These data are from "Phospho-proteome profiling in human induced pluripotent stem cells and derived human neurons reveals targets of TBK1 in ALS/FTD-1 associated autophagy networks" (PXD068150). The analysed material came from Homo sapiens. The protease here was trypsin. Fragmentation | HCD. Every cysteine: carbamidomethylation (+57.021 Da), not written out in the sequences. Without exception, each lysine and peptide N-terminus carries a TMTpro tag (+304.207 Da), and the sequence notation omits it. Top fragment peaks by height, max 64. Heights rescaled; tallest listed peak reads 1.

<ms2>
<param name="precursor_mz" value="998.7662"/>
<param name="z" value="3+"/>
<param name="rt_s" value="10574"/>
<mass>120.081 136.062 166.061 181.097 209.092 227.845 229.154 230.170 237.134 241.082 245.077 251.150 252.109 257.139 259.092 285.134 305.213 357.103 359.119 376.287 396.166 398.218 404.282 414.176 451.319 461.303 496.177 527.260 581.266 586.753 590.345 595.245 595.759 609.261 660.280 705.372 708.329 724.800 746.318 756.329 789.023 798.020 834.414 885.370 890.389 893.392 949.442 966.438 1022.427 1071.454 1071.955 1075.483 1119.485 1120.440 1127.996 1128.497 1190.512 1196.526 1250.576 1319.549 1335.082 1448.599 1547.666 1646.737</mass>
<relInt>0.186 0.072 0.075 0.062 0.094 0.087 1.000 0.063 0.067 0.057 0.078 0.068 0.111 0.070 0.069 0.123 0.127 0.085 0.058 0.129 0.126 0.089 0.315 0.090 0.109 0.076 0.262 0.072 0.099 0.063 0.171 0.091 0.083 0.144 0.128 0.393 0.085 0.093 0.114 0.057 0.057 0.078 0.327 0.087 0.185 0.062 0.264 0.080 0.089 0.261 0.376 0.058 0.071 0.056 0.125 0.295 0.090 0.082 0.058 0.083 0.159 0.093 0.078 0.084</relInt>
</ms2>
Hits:
* VGEDEDGS(+79.97)DEEVVHNEDIHFEPI | 99%
Modified residues: phosphorylation on S8; Calculated monoisotopic mass: 2993.2776 Da; Mass error: -0.3 ppm; Matched intensity: 71%; Bond coverage: 9 of 22; Protein: E3 SUMO-protein ligase RanBP2 (RANBP2, P49792); Position in protein: 2893-2915; Species: Homo sapiens; Observed mass: 2993.277 Da; Residues whose order the peaks leave open: G7-V13, H14-D17, I18-E21, P22-I23
Marked peaks: y2 229.154; b4 705.372; b17-H3PO4++ 13C 1071.955; b5 834.414; b1 404.282; b18-H3PO4++ 13C 1128.497; b6 949.442; int HNED 496.177; b17-H3PO4++ 1071.454; imm(F) 120.081; b3 590.345; a1 376.287; intact tag 305.213; int HFE-H2O 396.166; b18-H3PO4++ 1127.996; int HF 285.134; int HN 252.109; b11-H3PO4 1448.599; b9-H3PO4 1190.512; int HFE 414.176; int IHF 398.218; b13-H3PO4 1646.737; b10-H3PO4 1319.549; b19-H3PO4++ 1196.526; int ED 245.077; b12-H3PO4 1547.666; b2 461.303; int IHFE 527.260; int HF-CO 257.139; int EE 259.092; int IH 251.150; int VH 237.134; y10 1250.576; b8-H3PO4 1075.483; int NED 359.119; int EE-H2O 241.082; b17++ 1120.440